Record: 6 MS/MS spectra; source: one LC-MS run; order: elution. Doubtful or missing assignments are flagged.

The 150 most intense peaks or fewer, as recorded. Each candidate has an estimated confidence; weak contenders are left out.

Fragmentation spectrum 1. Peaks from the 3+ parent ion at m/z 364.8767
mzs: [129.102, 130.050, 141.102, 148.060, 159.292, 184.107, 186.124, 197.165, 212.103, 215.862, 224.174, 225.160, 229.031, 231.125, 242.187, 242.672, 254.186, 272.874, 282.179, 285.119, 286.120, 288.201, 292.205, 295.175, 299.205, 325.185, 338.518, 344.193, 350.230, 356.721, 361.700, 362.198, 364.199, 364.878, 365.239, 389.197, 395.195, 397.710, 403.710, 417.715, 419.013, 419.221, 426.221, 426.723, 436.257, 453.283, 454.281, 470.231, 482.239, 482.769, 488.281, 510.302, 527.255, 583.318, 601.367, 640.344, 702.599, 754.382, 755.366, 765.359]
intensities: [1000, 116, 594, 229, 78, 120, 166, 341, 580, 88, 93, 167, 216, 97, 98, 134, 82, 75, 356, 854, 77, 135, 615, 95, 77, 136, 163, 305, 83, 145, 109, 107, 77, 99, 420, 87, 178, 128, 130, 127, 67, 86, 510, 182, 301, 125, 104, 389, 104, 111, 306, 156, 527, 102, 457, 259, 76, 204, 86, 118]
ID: KLPNLGK[Carbamidomethyl]HE - 70%; or other - 30%
Neutral mass: 1091.608 Da
Labelled peaks:
* 130.050 = y1-H2O
* 148.060 = y1
* 224.174 = b2-H2O
* 225.160 = b2-NH3
* 242.187 = b2
* 285.119 = y2
* 286.120 = y2 isotope
* 325.185 = int LPN
* 364.878 = precursor+++
* 417.715 = y7-NH3++
* 426.221 = y7++
* 426.723 = y7++ isotope
* 436.257 = b4-NH3
* 453.283 = b4
* 470.231 = y3
* 482.769 = y8++
* 527.255 = y4
* 640.344 = y5
* 754.382 = y6

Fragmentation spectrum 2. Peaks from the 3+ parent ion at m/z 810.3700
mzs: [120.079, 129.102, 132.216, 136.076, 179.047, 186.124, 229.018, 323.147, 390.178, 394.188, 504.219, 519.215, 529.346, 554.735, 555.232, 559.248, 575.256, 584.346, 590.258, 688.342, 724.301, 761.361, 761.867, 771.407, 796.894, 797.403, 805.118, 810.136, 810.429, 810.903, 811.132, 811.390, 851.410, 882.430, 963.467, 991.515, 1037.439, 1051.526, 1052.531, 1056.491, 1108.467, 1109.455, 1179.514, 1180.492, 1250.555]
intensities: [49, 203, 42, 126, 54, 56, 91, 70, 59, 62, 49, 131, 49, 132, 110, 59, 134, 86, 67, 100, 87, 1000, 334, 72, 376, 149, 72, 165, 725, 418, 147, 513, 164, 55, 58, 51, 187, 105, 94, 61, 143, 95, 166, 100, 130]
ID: GKYEGSGEDGGAAAQSLYIANHAY - 85%; or other - 15%
PTMs: none
Mass error: -2.0 ppm
Backbone bonds with an ion: 11 of 23
Neutral mass: 2428.088 Da
Labelled peaks:
* 136.076 = immonium Y
* 186.124 = b2
* 323.147 = int ANH
* 390.178 = y3
* 394.188 = int ANHA
* 504.219 = y4
* 519.215 = b11++
* 554.735 = b12++
* 555.232 = b12++ isotope
* 575.256 = y5
* 590.258 = b13++
* 688.342 = y6
* 724.301 = b16-H2O++
* 851.410 = y7
* 963.467 = b20++
* 1037.439 = b11
* 1051.526 = y9
* 1052.531 = y9 isotope
* 1108.467 = b12
* 1179.514 = b13
* 1250.555 = b14

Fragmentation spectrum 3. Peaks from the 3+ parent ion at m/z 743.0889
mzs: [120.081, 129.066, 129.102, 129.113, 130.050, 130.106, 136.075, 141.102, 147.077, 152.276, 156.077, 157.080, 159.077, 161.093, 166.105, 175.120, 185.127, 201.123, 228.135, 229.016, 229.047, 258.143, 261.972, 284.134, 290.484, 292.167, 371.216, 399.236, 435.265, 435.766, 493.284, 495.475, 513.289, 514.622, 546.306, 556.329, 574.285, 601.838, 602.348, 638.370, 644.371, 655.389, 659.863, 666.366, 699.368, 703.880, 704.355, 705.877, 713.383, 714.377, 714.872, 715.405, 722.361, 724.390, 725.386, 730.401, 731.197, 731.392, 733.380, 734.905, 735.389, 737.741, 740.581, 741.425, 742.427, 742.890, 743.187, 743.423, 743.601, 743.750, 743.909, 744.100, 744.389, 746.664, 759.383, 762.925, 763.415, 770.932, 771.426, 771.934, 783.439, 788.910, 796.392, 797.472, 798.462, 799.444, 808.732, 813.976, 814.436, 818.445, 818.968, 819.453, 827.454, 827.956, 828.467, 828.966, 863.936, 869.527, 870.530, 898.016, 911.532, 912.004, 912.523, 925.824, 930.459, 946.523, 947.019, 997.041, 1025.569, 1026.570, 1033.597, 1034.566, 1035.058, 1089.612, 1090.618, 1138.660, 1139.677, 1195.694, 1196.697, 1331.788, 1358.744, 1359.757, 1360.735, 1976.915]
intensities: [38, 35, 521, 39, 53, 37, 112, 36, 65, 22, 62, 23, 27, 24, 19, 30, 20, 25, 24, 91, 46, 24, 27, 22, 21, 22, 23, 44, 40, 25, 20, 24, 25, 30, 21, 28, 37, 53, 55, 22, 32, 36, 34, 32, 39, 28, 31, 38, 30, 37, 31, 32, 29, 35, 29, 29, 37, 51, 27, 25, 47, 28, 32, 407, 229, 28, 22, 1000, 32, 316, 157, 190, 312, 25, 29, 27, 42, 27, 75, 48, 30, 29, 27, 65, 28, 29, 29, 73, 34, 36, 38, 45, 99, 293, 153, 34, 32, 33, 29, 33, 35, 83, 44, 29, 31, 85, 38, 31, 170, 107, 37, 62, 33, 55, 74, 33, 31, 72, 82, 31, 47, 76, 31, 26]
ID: RIASQVAALDLGYKPGVEAIR - 99%
PTMs: none
Mass error: -1.6 ppm
Backbone bonds with an ion: 10 of 20
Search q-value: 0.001
Protein match: NADH-ubiquinone oxidoreductase 75 kDa subunit, mitochondrial (NDUFS1, P28331)
Location: 518-538
Neutral mass: 2226.245 Da
Labelled peaks:
* 129.113 = a1
* 136.075 = immonium Y
* 175.120 = y1
* 371.216 = y7++
* 399.236 = b8++
* 435.265 = y8++
* 435.766 = y8++ isotope
* 513.289 = b10++
* 556.329 = b5
* 601.838 = y11++
* 638.370 = b6-NH3
* 644.371 = y6
* 655.389 = b6
* 724.390 = y7-NH3
* 734.905 = b14-H2O++
* 741.425 = y7
* 742.427 = y7 isotope
* 783.439 = b15-H2O++
* 797.472 = b8
* 827.454 = y16-H2O++
* 827.956 = y16-NH3++
* 869.527 = y8
* 870.530 = y8 isotope
* 1025.569 = b10
* 1026.570 = b10 isotope
* 1089.612 = y10
* 1090.618 = y10 isotope
* 1138.660 = b11
* 1195.694 = b12
* 1196.697 = b12 isotope
* 1358.744 = b13
* 1359.757 = b13 isotope

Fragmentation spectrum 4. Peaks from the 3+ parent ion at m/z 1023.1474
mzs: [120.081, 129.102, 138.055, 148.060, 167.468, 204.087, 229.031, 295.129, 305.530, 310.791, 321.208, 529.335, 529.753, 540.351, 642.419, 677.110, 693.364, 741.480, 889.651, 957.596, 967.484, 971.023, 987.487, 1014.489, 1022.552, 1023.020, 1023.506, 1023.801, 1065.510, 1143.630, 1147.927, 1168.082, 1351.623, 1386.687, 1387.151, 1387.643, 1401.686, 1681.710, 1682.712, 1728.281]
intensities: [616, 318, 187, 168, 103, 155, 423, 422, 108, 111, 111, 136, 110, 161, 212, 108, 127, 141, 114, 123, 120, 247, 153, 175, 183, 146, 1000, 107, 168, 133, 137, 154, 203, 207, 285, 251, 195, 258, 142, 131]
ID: KTSLVIVESADNQPETC[Carbamidomethyl]ERLDEDAAFE via the M+1 peak - 80%; or KTSLVIVESADN[Deamidated]QPETC[Carbamidomethyl]ERLDEDAAFE - 5%; or other - 15%
The extra dalton could be deamidation or an isotope peak.
Protein match: Ankyrin-2 (ANK2, Q01484)
Location: 3843-3869
Neutral mass: 3066.420 Da (M+1 peak)
Labelled peaks under the best match:
* 120.081 = immonium F
* 148.060 = y1
* 295.129 = y2
* 529.335 = b5
* 642.419 = b6
* 693.364 = b13++
* 741.480 = b7
* 1143.630 = b11
* 1681.710 = y14
* 1682.712 = y14 isotope

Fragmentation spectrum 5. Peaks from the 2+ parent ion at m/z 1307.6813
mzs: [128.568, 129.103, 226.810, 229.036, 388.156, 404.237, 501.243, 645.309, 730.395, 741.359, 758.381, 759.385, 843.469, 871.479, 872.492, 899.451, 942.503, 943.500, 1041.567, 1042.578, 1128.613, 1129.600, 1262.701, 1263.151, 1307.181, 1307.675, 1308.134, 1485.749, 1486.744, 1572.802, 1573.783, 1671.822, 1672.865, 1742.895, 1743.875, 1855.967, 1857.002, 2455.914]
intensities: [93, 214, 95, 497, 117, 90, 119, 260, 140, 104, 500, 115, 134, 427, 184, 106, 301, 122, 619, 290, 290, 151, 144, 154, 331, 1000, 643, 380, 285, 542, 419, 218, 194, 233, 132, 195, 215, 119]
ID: KENC[Carbamidomethyl]LILAVSPANSDLANSDALKVA via the M+1 peak - 90%
PTMs: carbamidomethylation on C4
Backbone bonds with an ion: 6 of 24
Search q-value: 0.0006
Protein match: Dynamin-1 (DNM1, Q05193)
Location: 166-190
Neutral mass: 2613.348 Da (M+1 peak)
Labelled peaks:
* 645.309 = b5
* 741.359 = b6-NH3
* 758.381 = b6
* 759.385 = b6 isotope
* 843.469 = a7
* 871.479 = b7
* 942.503 = b8
* 943.500 = b8 isotope
* 1041.567 = b9
* 1042.578 = b9 isotope
* 1128.613 = b10
* 1307.181 = precursor++
* 1307.675 = precursor++ isotope
* 1485.749 = y15
* 1486.744 = y15 isotope
* 1572.802 = y16
* 1671.822 = y17
* 1742.895 = y18
* 1855.967 = y19

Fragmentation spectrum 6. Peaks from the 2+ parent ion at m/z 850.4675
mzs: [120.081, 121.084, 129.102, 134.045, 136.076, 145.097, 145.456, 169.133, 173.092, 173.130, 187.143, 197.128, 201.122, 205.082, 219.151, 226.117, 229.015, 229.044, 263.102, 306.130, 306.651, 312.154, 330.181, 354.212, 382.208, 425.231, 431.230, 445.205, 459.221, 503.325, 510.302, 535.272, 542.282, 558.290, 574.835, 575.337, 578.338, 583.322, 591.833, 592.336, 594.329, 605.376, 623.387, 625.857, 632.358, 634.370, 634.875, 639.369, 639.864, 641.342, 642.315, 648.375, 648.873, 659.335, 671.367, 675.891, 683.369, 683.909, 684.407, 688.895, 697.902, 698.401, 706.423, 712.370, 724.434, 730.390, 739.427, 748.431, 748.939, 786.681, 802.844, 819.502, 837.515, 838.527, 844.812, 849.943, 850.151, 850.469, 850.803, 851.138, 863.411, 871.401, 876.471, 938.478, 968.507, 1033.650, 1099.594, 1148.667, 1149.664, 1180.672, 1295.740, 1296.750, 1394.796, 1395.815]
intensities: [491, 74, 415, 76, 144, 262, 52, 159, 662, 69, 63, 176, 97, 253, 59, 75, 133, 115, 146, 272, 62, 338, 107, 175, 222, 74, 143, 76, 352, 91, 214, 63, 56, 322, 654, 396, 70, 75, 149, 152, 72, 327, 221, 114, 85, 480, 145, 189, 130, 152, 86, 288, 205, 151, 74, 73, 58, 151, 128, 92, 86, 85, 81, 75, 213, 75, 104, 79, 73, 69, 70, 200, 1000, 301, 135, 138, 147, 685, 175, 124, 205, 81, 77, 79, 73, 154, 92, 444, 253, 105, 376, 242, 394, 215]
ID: KN[Ammonia-loss]GVKITLPVDFVTAD - 70%; or other - 30%
Neutral mass: 1698.920 Da
Labelled peaks:
* 120.081 = immonium F
* 121.084 = immonium F isotope
* 134.045 = y1
* 145.097 = int TA-CO
* 169.133 = int PV-CO
* 173.092 = int TA
* 173.130 = int VT-CO
* 197.128 = int PV
* 201.122 = int VT
* 205.082 = y2
* 226.117 = b2
* 263.102 = int DF
* 306.130 = y3
* 312.154 = int PVD
* 354.212 = a4
* 382.208 = b4
* 459.221 = int PVDF
* 510.302 = b5
* 558.290 = int PVDFV
* 574.835 = b11++
* 575.337 = b11++ isotope
* 605.376 = b6-H2O
* 623.387 = b6
* 639.369 = b12-H2O++
* 648.375 = b12++
* 648.873 = b12++ isotope
* 659.335 = int PVDFVT
* 688.895 = b13-H2O++
* 697.902 = b13++
* 698.401 = b13++ isotope
* 706.423 = b7-H2O
* 724.434 = b7
* 739.427 = b14-H2O++
* 748.431 = b14++
* 748.939 = b14++ isotope
* 819.502 = b8-H2O
* 837.515 = b8
* 850.469 = precursor++
* 863.411 = y8
* 1033.650 = b10
* 1148.667 = b11
* 1149.664 = b11 isotope
* 1295.740 = b12
* 1296.750 = b12 isotope
* 1394.796 = b13

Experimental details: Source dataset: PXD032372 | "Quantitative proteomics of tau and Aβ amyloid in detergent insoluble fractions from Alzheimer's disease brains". Species sampled: Homo sapiens. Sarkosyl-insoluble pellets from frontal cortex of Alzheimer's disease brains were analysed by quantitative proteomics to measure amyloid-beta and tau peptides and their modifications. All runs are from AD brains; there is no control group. 1% sarkosyl extraction of frontal cortex, 100,000g pellet, trypsin or Lys-N digestion, stable isotope labelled standards, label-free LC-MS/MS on Orbitrap. Sample details: material: frontal cortex; clinical group: Alzheimer's disease. Digestion protease: Lys-N. Peptides were fragmented with HCD and the spectra were recorded on Orbitrap Eclipse.